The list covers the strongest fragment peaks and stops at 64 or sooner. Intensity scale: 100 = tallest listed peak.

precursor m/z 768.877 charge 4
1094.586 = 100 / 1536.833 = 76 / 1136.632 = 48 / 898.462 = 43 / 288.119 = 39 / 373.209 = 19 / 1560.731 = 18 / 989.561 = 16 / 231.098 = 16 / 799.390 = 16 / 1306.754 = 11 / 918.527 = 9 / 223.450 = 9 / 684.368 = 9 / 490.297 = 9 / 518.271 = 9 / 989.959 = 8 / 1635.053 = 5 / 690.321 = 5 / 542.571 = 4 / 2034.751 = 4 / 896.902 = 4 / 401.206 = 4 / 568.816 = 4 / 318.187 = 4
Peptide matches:
#1 RVFDGDKGPNTGGMGAYSPAPVVDSALHEK, 60%
#2 none of these, 40%
Annotation: y10 at 1094.586; y8 at 898.462; b16 at 1560.731; y7 at 799.390; y6 at 684.368; b4 at 518.271; b20++ at 989.959; b6 at 690.321; b18-H2O++ at 896.902; VVDS internal at 401.206

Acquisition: Material from Nitrososphaera viennensis EN76 was analysed. The sample: strain: EN76; material: cells; treatment: copper limitation (TETA chelator); time: 13 days; extract: TRIzol protein extract. The peptides result from digestion with trypsin. Data acquired on Q Exactive Plus. Charge deconvolution was applied to those fragments whose charge was readable.